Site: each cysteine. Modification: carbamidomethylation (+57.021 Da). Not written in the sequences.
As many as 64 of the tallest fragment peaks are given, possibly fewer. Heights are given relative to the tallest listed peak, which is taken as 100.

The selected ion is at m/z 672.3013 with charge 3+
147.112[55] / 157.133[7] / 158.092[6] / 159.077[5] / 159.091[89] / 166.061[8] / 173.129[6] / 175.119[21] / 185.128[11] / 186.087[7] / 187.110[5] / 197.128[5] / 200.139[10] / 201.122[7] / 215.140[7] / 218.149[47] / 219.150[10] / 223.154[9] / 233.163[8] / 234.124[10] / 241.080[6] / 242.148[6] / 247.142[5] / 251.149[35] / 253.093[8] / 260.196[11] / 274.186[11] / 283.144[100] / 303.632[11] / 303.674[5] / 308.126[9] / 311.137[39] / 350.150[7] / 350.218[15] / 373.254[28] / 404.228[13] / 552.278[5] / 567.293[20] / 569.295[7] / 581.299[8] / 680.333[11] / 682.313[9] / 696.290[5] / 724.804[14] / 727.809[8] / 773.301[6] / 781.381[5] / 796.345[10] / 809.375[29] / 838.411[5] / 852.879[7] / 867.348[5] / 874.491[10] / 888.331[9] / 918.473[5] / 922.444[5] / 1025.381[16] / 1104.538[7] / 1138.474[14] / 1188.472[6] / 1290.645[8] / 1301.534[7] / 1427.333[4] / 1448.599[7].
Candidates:
1. YFLHDDRDDGVDYWAK: 0.99
Modified residues: none | Matched intensity: 56% | Bonds covered: 10 of 15 | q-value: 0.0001 | Protein's organism: Homo sapiens | Neutral mass: 2013.882 Da
Ions assigned:
* 147.112 = y1
* 218.149 = y2
* 404.228 = y3
* 567.293 = y4
* 682.313 = y5
* 781.381 = y6
* 838.411 = y7
* 727.809 = y12(2+)
* 796.345 = y13(2+)
* 852.879 = y14(2+)
* 311.137 = b2
* 1448.599 = b12
* 724.804 = b12(2+)
* 200.139 = y2-H2O
* 201.122 = y2-NH3
* 283.144 = a2
* 223.154 = internal LH-CO
* 251.149 = internal LH
* 253.093 = internal HD
* 350.150 = internal YW
* 159.091 = Imm-W

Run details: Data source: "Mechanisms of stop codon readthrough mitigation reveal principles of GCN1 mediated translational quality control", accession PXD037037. The study covers Caenorhabditis elegans and Homo sapiens. Proteins were proteolysed with trypsin. The measurements used Q Exactive HF as the mass spectrometer and HCD for fragmentation.